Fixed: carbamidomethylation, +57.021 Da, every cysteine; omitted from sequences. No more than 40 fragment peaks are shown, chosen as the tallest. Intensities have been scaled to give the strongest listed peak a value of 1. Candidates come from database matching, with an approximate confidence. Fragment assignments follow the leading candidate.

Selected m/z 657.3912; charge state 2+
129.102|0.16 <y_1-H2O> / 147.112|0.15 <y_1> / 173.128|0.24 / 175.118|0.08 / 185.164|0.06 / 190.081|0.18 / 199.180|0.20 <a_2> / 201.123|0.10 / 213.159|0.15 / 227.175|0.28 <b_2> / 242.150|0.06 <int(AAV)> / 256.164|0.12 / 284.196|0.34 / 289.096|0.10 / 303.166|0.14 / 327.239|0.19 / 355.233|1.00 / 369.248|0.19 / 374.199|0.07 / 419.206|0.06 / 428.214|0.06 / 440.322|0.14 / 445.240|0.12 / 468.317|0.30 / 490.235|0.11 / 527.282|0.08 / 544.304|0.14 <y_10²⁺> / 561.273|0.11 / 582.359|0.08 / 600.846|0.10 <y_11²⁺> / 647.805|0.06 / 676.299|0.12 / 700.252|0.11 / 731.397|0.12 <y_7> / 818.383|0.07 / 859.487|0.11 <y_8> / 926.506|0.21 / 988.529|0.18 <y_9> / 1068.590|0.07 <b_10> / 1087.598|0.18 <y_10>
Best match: ILVEKDVEAAVK (confident, 99%)
Modified residues: none
Chemical formula: C59H104N14O19
Error: +5.8 ppm
Share of listed intensity explained: 28%
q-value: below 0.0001
Residues the ladder does not order: D6-A10

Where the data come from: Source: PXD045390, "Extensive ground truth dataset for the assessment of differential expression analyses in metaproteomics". Cleavage enzyme: trypsin. Note that the data were acquired on Orbitrap Exploris 480 with HCD fragmentation.